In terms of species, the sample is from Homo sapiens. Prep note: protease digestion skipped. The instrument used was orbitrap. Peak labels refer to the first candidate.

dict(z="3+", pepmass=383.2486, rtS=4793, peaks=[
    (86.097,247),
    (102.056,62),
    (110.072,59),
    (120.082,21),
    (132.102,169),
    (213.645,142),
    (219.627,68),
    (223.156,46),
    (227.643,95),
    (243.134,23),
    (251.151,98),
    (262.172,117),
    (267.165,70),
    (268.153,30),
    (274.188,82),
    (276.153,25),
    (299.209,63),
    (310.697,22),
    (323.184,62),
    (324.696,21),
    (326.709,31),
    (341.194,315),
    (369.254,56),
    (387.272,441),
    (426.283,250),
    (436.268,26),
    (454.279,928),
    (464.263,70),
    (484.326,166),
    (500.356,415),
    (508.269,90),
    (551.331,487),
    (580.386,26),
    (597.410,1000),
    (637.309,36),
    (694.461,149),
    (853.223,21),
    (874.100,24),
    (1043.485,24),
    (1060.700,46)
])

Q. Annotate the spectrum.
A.
m/z 132.102: y1
m/z 387.272: y3
m/z 500.356: y4
m/z 597.410: y5
m/z 299.209: y5^2
m/z 694.461: y6
m/z 1060.700: y9
m/z 341.194: b3
m/z 454.279: b4
m/z 227.643: b4^2
m/z 551.331: b5
m/z 324.696: b6^2
m/z 580.386: y5-NH3
m/z 323.184: b3-H2O
m/z 436.268: b4-H2O
m/z 267.165: b5-H2O^2
m/z 426.283: a4
m/z 86.097: immonium L/I

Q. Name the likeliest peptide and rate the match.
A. SPRIPPLVRL
Conf.: 99%

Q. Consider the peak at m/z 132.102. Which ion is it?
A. The ion y1 accounts for m/z 132.102: the last residue (L), charge 1+.

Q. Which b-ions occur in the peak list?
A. b3, b4, b5 and b6.